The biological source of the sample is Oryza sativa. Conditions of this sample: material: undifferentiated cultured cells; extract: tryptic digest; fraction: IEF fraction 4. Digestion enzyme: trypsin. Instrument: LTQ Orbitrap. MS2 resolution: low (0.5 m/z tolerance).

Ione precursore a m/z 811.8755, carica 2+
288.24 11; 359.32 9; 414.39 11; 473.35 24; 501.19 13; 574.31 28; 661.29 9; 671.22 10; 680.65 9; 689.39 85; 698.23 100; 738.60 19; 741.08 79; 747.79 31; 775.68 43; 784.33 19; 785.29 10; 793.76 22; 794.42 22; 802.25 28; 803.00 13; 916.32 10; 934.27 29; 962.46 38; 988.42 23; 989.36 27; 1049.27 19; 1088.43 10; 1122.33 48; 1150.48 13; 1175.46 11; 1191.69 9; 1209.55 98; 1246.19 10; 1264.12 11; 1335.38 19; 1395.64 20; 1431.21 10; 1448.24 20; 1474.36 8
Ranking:
#1 GAVWSC[Carbamidomethyl]C[Carbamidomethyl]LDTNALR: 0.99
PTMs: carbamidomethylation on C6 and carbamidomethylation on C7
Molecular formula: C67H107N21O22S2
Theoretical neutral mass: 1621.7341 Da
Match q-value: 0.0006
Precursor neutral mass: 1621.736 Da
Order not fixed by the main ion series: G1-A2, L13-R14
Explained peaks: 288.24 [y2], 359.32 [y3], 473.35 [y4], 574.31 [y5], 689.39 [y6], 802.25 [y7], 962.46 [y8], 1122.33 [y9], 1209.55 [y10], 1395.64 [y11], 698.23 [y11^2], 747.79 [y12^2], 414.39 [b4], 501.19 [b5], 661.29 [b6], 934.27 [b8], 1049.27 [b9], 1150.48 [b10], 1335.38 [b12], 671.22 [y6-H2O], 784.33 [y7-H2O], 916.32 [b8-H2O], 785.29 [y7-H2O M+1]